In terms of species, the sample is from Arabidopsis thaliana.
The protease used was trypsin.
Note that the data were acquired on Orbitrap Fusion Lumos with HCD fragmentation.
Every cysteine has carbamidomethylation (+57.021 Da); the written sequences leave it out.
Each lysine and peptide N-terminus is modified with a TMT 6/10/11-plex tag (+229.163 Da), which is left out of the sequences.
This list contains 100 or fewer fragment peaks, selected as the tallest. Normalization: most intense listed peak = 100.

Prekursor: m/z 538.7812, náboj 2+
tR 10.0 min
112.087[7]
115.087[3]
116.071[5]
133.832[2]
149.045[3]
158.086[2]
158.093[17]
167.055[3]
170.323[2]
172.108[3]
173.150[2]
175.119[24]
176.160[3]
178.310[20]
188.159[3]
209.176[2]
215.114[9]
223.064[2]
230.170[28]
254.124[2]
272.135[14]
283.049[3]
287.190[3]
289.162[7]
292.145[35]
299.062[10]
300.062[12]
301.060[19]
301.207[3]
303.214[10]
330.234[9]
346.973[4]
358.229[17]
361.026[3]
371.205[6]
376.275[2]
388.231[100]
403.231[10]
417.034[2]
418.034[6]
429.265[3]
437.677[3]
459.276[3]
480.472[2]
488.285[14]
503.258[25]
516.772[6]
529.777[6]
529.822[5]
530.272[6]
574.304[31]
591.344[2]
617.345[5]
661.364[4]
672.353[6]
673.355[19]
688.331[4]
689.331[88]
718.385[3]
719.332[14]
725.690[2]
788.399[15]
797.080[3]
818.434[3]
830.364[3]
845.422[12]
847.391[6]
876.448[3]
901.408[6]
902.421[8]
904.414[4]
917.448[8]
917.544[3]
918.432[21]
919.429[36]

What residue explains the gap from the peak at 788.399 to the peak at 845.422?
The interval measures 57.023 and matches glycine (G), residue mass 57.021.

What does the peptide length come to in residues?
Residue count: 8.

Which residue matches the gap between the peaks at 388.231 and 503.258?
A gap of 115.027 fits aspartate (D), residue mass 115.027.

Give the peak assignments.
[(112.087, "imm. R-NH3"), (158.093, "y1-NH3"), (175.119, "y1"), (215.114, "y2-NH3"), (230.170, "tag ion"), (272.135, "y3-NH3"), (289.162, "y3"), (330.234, "a1"), (358.229, "b1"), (371.205, "y4-NH3"), (388.231, "y4"), (459.276, "b2"), (503.258, "y5"), (529.777, "precursor-H2O++"), (530.272, "precursor-NH3++"), (574.304, "b3"), (689.331, "b4"), (719.332, "y7"), (788.399, "b5"), (845.422, "b6")]

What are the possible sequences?
QTDDVGGR
Assignment confidence: 99%

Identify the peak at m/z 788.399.
The ion at m/z 788.399 is b5, corresponding to the first 5 residues (QTDDV), charge 1+.